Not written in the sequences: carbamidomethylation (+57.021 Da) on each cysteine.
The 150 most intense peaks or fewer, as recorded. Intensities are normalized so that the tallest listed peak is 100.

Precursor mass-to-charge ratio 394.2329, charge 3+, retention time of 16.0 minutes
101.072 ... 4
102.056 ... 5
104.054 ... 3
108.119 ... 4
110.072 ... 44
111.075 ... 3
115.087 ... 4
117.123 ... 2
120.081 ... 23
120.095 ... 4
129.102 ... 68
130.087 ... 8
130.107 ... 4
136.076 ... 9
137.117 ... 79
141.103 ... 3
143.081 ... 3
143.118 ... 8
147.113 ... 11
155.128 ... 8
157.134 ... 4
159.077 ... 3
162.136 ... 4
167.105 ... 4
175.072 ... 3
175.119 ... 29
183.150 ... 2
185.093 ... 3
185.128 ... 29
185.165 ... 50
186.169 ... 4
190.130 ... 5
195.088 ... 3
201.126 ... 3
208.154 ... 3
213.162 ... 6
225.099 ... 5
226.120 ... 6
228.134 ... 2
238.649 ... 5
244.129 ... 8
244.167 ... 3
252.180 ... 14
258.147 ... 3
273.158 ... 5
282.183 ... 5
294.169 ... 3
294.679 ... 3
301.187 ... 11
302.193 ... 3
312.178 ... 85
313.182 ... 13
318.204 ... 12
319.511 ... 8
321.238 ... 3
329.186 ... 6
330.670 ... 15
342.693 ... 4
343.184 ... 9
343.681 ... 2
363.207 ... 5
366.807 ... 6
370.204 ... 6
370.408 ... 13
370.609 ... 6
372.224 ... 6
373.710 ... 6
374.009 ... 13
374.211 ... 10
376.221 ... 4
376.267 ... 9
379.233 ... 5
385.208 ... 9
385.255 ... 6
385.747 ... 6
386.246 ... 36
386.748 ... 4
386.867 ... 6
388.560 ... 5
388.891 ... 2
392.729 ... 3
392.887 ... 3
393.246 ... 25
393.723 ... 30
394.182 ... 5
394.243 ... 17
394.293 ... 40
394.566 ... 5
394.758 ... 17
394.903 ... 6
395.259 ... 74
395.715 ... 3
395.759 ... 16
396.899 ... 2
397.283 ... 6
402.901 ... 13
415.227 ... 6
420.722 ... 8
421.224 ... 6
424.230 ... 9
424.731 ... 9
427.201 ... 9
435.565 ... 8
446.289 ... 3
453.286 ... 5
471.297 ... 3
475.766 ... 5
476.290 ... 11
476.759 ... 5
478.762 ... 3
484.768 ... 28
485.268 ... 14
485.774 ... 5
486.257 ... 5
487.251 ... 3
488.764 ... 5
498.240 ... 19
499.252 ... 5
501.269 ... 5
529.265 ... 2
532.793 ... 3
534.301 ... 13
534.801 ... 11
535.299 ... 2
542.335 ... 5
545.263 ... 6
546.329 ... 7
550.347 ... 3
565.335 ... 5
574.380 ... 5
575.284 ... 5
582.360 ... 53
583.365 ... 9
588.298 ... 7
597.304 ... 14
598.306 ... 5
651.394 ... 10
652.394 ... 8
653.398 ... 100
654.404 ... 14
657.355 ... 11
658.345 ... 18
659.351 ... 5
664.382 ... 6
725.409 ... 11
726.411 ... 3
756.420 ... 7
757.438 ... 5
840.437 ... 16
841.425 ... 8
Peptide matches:
#1 LVKDKVADHR (99%)
Modified residues: none; Elemental formula: C51H89N17O15; Error: +3.8 ppm; Observed mass: 1179.677 Da
Identified fragments: 175.119 is y1 | 312.178 is y2 | 427.201 is y3 | 498.240 is y4 | 597.304 is y5 | 725.409 is y6 | 363.207 is y6++ | 840.437 is y7 | 420.722 is y7++ | 484.768 is y8++ | 534.301 is y9++ | 213.162 is b2 | 294.169 is y2-H2O | 475.766 is y8-H2O++ | 185.165 is a2 | 388.560 is precursor-NH3+++ | 372.224 is KDK internal | 110.072 is imm. H | 111.075 is imm. H isotope | 186.169 is a2 isotope | 313.182 is y2 isotope | 388.891 is precursor-NH3+++ isotope | 421.224 is y7++ isotope | 485.268 is y8++ isotope | 485.774 is y8++ 2nd isotope | 534.801 is y9++ isotope | 535.299 is y9++ 2nd isotope | 598.306 is y5 isotope | 726.411 is y6 isotope

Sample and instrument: Sample source (organism): Homo sapiens. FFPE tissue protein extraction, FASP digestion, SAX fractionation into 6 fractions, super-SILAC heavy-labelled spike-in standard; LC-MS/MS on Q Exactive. Experimental condition: material: prostate tissue, FFPE radical prostatectomy; extract: whole cell protein extract, FASP digest; method: super-SILAC spike-in, SAX fractionation, Q Exactive. The sample was digested using trypsin. The fragments were produced by HCD.